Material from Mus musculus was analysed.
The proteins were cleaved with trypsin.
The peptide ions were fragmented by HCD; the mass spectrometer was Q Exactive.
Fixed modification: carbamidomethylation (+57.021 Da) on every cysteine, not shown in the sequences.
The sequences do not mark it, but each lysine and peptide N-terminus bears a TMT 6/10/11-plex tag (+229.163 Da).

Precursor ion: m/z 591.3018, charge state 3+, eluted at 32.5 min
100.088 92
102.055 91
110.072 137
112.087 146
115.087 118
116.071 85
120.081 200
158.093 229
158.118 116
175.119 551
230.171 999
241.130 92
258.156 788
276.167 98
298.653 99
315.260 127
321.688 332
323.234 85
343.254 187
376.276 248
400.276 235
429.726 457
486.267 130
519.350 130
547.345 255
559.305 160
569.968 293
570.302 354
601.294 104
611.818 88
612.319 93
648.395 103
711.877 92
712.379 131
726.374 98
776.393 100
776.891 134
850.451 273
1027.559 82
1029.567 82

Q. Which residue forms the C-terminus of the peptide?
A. R, that is, arginine.

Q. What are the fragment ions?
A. 175.119 y1 +R, 343.254 b1 +L, 400.276 b2 +G, 547.345 b3 +F, 648.395 b4 +T, 850.451 b6 +SD, 611.818 b9(2+) +TDR, 158.093 y1-NH3, 258.156 y2-CH4SO, 486.267 y4-CH4SO, 315.260 a1, 519.350 a3, 569.968 precursor-CH4SO(3+), 102.055 Imm-E, 112.087 Imm-R-NH3, 120.081 Imm-F, 230.171 intact tag, 570.302 precursor-CH4SO(3+) 13C, 612.319 b9(2+) 13C

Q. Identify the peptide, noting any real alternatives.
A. LGFTSDTDRVEM[+15.9949]R - 0.99

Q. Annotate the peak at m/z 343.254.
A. At m/z 343.254 the ion is b1, which denotes the first residue (L), charge 1+.

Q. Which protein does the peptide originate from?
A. Ankyrin-1 (Ank1, Q02357), residues 1390 to 1402.

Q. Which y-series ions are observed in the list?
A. y1.

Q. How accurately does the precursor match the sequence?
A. The theoretical value, m/z 591.2997, yields a relative error of +3.5 ppm.